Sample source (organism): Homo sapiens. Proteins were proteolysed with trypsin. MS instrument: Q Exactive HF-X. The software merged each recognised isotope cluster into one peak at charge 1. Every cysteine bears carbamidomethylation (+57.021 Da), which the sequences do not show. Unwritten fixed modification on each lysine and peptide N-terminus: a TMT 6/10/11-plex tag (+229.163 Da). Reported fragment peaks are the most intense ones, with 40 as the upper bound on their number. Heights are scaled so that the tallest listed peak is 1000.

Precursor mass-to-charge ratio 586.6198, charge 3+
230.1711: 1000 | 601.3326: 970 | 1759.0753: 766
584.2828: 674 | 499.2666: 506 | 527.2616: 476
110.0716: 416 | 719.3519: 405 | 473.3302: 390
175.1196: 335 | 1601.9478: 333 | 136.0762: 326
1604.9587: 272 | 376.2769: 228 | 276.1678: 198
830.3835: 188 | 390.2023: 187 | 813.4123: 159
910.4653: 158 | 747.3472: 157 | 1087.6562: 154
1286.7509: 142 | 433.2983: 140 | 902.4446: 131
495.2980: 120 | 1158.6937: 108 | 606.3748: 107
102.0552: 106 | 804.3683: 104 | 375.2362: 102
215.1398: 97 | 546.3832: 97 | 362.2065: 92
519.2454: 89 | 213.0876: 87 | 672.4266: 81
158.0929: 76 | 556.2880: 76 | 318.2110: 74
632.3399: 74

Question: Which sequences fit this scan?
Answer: CHGYTPPDPESLR - 99%

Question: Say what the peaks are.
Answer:
230.1711: intact tag
601.3326: y5
584.2828: b3
499.2666: a2
527.2616: b2
110.0716: immonium H
719.3519: a4
175.1196: y1
136.0762: immonium Y
830.3835: b5-18
390.2023: b1
813.4123: y7
910.4653: y8
747.3472: b4
102.0552: immonium E
375.2362: y3
362.2065: a1
213.0876: int. PD
158.0929: y1-17
556.2880: a3

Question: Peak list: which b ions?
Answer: b1, b2, b3 and b4.